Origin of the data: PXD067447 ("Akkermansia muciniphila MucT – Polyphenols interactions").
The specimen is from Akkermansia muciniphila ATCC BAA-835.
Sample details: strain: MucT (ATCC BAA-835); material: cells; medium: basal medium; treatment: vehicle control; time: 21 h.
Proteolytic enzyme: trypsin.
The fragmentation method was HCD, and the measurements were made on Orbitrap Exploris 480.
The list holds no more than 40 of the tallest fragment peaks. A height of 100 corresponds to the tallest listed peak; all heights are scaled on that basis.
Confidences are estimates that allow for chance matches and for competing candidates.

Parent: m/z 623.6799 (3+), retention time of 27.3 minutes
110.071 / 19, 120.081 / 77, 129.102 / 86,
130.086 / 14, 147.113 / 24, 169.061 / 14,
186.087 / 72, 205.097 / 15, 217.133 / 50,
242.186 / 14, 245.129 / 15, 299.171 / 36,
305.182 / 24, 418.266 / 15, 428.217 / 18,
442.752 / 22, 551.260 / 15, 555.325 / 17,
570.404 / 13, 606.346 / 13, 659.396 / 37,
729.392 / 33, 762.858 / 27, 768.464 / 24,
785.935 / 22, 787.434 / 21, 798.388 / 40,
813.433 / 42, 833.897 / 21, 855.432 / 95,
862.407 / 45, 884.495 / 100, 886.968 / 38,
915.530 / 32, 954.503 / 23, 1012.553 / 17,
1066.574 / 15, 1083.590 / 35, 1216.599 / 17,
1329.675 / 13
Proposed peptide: ANIIKIDFVGNEHISAK
Reliability: confident
Modified residues: none
Molecular formula: C84H137N23O25
Calculated monoisotopic mass: 1868.0156 Da
Mass error: +1.2 ppm
Share of listed intensity explained: 54%
Bonds covered: 12 of 16
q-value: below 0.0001
Taxon: Akkermansia muciniphila
Annotation:
| m/z | ion |
|---|---|
| 147.113 | y1 |
| 305.182 | y3 |
| 418.266 | y4 |
| 555.325 | y5 |
| 855.432 | y8 |
| 428.217 | y8^2 |
| 954.503 | y9 |
| 1216.599 | y11 |
| 1329.675 | y12 |
| 729.392 | y13^2 |
| 785.935 | y14^2 |
| 186.087 | b2 |
| 299.171 | b3 |
| 768.464 | b7 |
| 915.530 | b8 |
| 129.102 | y1-H2O |
| 130.086 | y1-NH3 |
| 169.061 | b2-NH3 |
| 242.186 | int IK |
| 110.071 | H immonium |
| 120.081 | F immonium |